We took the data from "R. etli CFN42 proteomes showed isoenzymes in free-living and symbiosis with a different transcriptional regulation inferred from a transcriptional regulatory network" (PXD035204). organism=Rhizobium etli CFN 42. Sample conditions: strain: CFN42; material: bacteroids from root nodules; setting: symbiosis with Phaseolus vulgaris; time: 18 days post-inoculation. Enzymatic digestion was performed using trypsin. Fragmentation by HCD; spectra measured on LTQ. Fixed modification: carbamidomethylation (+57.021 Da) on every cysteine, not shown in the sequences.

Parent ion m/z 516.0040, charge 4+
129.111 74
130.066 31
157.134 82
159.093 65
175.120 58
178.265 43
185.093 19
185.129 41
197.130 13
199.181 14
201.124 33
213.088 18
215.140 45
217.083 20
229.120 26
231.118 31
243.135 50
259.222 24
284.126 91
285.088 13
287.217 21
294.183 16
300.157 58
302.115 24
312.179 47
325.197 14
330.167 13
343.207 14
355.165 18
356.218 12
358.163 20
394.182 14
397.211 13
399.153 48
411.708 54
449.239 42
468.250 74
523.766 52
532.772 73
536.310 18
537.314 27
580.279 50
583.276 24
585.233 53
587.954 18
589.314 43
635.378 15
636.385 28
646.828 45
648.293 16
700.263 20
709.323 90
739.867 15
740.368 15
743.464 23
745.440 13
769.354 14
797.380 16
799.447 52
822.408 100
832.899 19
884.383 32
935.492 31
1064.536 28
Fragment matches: 175.120 is y1 +R | 312.179 is y2 +H | 449.239 is y3 +H | 580.279 is y4 +M | 709.323 is y5 +E | 355.165 is y5^2 | 822.408 is y6 +L | 411.708 is y6^2 | 935.492 is y7 +I | 1064.536 is y8 +E | 532.772 is y8^2 | 589.314 is y9^2 +I | 646.828 is y10^2 +D | 739.867 is y11^2 +W | 797.380 is y12^2 +D | 832.899 is y13^2 +A | 587.954 is y14^3 +P | 185.129 is b2 +AL | 300.157 is b3 +D | 397.211 is b4 +P | 468.250 is b5 +A | 583.276 is b6 +D | 769.354 is b7 +W | 884.383 is b8 +D | 523.766 is y8-H2O^2 | 157.134 is a2 | 185.093 is int. DP-CO | 201.124 is int. LD-CO | 213.088 is int. DP | 215.140 is int. IE-CO | 229.120 is int. LD | 243.135 is int. IE | 284.126 is int. DPA | 302.115 is int. DW | 356.218 is int. IEI | 358.163 is int. DIE | 399.153 is int. DPAD | 585.233 is int. PADWD | 159.093 is W immonium | 740.368 is y11^2 13C
Call: ALDPADWDIEILEMHHR (confidence 0.99)
Mods: none
Protein match: 4-hydroxy-tetrahydrodipicolinate reductase (dapB, Q2KDU1)
Residues: 146-162
Species: Rhizobium etli
Precursor neutral mass: 2059.987 Da
Residues whose order the peaks leave open: A1-L2